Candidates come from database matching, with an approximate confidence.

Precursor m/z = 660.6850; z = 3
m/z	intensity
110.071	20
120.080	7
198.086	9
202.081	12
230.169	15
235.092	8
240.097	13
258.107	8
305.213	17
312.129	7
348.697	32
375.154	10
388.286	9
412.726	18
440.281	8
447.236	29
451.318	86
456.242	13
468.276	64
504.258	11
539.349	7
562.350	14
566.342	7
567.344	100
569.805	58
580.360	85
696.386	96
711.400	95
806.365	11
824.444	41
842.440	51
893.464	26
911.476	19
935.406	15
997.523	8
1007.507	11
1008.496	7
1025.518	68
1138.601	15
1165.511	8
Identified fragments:
- 451.318: y1 +K(tmtpro)
- 580.360: y2 +E
- 711.400: y3 +M
- 842.440: y4 +M
- 468.276: b1 +(tmtpro)-Y
- 567.344: b2 +V
- 696.386: b3 +E
- 824.444: b4 +Q
- 911.476: b5 +S
- 1025.518: b6 +N
- 1138.601: b7 +L
- 562.350: y2-18
- 893.464: b5-18
- 1007.507: b6-18
- 1008.496: b6-17
- 440.281: a1
- 539.349: a2
- 997.523: a6
- 202.081: int. SN
- 240.097: int. EQ-18
- 258.107: int. EQ
- 305.213: cleaved tag
ID: (tmtpro)-YVEQSNLMMEK(tmtpro) 99%
Modifications: a TMTpro tag on the N-terminus and a TMTpro tag on K11 | Molecular formula: C74[13C]14H144N16[15N]4O26S2 | Theoretical neutral mass: 1979.0353 Da | Error: -1.1 ppm | Share of listed intensity explained: 75% | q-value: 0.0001 | From protein: FK506-binding protein 15 (FKBP15, Q5T1M5) | Location: 605-615 | Taxon: Homo sapiens | Measured neutral mass: 1979.033 Da | Order taken from the database: none

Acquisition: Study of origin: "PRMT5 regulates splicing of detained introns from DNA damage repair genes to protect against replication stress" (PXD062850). Source species: Homo sapiens. Conditions of this sample: material: Merkel cell carcinoma cells. Digestion was done with trypsin. Fragmentation was carried out by HCD, with Orbitrap Eclipse as the instrument.